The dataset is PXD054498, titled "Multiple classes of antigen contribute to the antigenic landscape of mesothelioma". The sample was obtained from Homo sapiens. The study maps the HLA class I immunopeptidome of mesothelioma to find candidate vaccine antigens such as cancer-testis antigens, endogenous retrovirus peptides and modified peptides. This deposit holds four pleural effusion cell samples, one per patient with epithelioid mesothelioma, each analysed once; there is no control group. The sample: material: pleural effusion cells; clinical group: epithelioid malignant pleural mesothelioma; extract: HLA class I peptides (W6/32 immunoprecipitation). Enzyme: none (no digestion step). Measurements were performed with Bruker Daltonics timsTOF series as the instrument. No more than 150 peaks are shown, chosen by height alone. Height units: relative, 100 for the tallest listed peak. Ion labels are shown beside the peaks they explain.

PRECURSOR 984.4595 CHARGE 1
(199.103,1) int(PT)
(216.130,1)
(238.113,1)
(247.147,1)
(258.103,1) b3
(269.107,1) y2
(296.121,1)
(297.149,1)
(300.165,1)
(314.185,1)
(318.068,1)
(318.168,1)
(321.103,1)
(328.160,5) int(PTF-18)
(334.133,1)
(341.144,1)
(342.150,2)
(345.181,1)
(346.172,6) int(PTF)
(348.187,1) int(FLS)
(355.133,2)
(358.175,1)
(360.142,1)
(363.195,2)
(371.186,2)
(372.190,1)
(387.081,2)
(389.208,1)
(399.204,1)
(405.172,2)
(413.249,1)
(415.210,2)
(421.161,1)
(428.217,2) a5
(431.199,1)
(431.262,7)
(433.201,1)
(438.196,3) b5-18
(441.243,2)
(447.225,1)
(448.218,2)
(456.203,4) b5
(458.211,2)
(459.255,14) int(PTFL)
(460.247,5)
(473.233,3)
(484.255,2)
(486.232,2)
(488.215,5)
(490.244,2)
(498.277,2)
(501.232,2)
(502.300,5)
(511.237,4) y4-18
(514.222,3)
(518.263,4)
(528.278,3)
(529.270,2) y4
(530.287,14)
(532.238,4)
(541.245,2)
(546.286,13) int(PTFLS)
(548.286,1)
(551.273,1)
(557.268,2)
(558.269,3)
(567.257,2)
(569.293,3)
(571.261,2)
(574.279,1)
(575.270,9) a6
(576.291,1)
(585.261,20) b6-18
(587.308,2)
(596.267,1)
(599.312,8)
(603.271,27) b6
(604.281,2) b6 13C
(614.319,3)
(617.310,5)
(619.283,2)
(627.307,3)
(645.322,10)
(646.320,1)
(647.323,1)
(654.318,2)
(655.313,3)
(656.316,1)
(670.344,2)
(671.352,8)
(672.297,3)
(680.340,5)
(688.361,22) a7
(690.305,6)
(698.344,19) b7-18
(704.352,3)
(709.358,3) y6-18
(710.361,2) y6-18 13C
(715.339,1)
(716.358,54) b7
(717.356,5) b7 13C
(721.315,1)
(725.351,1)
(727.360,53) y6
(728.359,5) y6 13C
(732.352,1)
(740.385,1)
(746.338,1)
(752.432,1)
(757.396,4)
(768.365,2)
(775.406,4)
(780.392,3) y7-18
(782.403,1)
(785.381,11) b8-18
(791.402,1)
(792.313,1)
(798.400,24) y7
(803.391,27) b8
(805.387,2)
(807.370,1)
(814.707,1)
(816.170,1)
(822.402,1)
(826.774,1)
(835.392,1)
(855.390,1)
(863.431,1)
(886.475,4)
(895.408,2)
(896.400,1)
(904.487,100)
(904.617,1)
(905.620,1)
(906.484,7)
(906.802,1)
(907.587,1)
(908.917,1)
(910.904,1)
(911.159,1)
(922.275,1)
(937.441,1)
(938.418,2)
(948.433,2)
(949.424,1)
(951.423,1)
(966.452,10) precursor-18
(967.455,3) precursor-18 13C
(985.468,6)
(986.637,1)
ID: GEAPTFLSY, probability 0.99
PTMs: none
Formula: C46H65N9O15
Calculated monoisotopic mass: 983.4600 Da
Mass error: -7.9 ppm
Explained intensity: 50%
Protein: T cell receptor alpha variable 1-2 (TRAV1-2, A0A0B4J238)
Measured neutral mass: 983.452 Da
Order taken from the database: G1-E2, P4-T5